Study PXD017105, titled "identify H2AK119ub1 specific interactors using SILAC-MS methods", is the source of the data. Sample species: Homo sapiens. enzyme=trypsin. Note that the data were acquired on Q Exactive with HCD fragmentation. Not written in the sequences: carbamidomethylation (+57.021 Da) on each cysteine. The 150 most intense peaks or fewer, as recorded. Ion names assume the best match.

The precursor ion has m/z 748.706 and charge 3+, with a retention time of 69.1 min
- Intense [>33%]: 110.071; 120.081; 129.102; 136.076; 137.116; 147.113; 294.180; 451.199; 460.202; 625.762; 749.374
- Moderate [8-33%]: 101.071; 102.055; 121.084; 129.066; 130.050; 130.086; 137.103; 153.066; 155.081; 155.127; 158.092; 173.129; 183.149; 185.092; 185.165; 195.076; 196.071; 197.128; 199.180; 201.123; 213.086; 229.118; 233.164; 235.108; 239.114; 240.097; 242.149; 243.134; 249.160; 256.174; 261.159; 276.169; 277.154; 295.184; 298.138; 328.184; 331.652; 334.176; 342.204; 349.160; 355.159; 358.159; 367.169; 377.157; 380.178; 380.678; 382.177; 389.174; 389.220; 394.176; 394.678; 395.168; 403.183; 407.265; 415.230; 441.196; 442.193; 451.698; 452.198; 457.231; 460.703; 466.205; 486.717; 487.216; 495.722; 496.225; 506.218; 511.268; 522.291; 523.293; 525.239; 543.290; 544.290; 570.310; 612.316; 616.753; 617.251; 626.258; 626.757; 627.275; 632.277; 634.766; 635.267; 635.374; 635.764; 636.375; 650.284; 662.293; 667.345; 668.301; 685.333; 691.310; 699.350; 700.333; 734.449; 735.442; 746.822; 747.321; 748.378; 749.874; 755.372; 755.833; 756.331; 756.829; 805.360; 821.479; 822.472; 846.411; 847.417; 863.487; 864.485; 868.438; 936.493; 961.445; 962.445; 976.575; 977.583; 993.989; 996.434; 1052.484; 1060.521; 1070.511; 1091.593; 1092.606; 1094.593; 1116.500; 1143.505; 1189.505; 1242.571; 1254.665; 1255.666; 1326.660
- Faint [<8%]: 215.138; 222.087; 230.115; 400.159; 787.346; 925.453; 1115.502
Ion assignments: 147.113 is y1 +K, 294.180 is y2 +F, 407.265 is y3 +I, 522.291 is y4 +D, 635.374 is y5 +I, 734.449 is y6 +V, 863.487 is y7 +E, 976.575 is y8 +L, 1091.593 is y9 +D, 1254.665 is y10 +Y, 993.989 is y17^2+, 395.168 is b3 +[+42.0106]-NTH, 466.205 is b4 +A, 668.301 is b6 +TT, 805.360 is b7 +H, 403.183 is b7^2+, 460.202 is b8^2+ +N, 495.722 is b9^2+ +A, 634.766 is b11^2+ +YD, 691.310 is b12^2+ +L, 755.833 is b13^2+ +E, 129.102 is y1-18, 130.086 is y1-17, 276.169 is y2-18, 277.154 is y2-17, 240.097 is b2-18, 377.157 is b3-18, 650.284 is b6-18, 787.346 is b7-18, 394.176 is b7-18^2+, 451.199 is b8-18^2+, 486.717 is b9-18^2+, 625.762 is b11-18^2+, 746.822 is b13-18^2+, 129.066 is a1, 230.115 is a2, 367.169 is a3, 201.123 is internal DL-28, 215.138 is internal LE-28, 229.118 is internal DL, 233.164 is internal IF-28, 235.108 is internal AY, 239.114 is internal TH, 243.134 is internal LE, 261.159 is internal IF, 328.184 is internal VID, 342.204 is internal LEV, 358.159 is internal DLE, 457.231 is internal DLEV, 102.055 is imm(E), 110.071 is imm(H), 120.081 is imm(F), 136.076 is imm(Y), 121.084 is imm(F) M+1, 295.184 is y2 M+1, 394.678 is b7-18^2+ M+1, 451.698 is b8-18^2+ M+1, 452.198 is b8-18^2+ M+2, 460.703 is b8^2+ M+1, 487.216 is b9-18^2+ M+1, 496.225 is b9^2+ M+1, 523.293 is y4 M+1, 626.258 is b11-18^2+ M+1, 626.757 is b11-18^2+ M+2, 635.267 is b11^2+ M+1, 635.764 is b11^2+ M+2, 636.375 is y5 M+1, 747.321 is b13-18^2+ M+1, 756.331 is b13^2+ M+1, 756.829 is b13^2+ M+2, 864.485 is y7 M+1, 977.583 is y8 M+1, 1092.606 is y9 M+1, 1255.666 is y10 M+1
Best hit: [+42.0106]-NTHATTHNAYDLEVIDIFK
Estimated probability: 85%
Modified residues: acetylation on the N-terminus; Formula: C100H150N26O33; Intensity explained: 62%; Bonds covered: 16 of 18; Species: Homo sapiens; Precursor neutral mass: 2243.096 Da; Order not shown by the fragments: N1-T2